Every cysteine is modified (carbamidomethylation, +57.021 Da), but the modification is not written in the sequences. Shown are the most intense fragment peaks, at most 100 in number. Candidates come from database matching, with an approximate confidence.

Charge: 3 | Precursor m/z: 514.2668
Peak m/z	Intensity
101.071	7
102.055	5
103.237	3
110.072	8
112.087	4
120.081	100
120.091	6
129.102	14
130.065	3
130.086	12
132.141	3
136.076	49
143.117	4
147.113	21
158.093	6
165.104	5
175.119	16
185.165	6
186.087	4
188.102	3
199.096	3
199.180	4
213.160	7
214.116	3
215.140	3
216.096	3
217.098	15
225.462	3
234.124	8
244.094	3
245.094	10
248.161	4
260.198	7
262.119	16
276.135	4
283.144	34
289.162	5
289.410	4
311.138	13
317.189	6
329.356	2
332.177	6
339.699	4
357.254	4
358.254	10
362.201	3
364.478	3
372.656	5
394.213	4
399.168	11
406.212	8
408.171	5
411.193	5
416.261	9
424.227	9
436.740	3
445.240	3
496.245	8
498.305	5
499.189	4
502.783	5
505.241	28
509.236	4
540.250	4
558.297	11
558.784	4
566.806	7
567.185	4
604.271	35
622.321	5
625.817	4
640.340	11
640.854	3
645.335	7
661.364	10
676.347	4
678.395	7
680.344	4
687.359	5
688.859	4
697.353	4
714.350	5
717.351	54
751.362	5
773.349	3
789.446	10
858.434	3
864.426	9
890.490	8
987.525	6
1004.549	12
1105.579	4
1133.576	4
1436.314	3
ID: FNFQNTNTRSALK
Match probability: 99%
Lower-ranked matches: n/a
Modified residues: none
Molecular formula: C67H105N21O21
Monoisotopic mass: 1539.7794 Da
Mass error: -0.5 ppm
Share of listed intensity explained: 33%
Backbone bonds with an ion: 8 of 12
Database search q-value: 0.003
Source protein: Cytochrome b-c1 complex subunit 2, mitochondrial (QCR2, P07257)
Location: 54-66
Protein's organism: Saccharomyces cerevisiae
Precursor neutral mass: 1539.779 Da
Peak labels: 101.071 is Imm-Q, 112.087 is Imm-R-NH3, 120.081 is Imm-F, 129.102 is y1-H2O, 130.086 is y1-NH3, 147.113 is y1, 234.124 is a2, 245.094 is b2-NH3, 260.198 is y2, 262.119 is b2, 502.783 is y9^2+, 558.297 is y10-NH3^2+, 566.806 is y10^2+, 640.340 is y11^2+, 688.859 is y12-NH3^2+, 697.353 is y12^2+, 789.446 is y7, 890.490 is y8, 987.525 is y9-NH3, 1004.549 is y9

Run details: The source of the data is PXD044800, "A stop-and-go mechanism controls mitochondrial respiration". Sample from Saccharomyces cerevisiae. The sample: material: mitochondria. Protease used: trypsin. Note that the instrument was Orbitrap Exploris 480.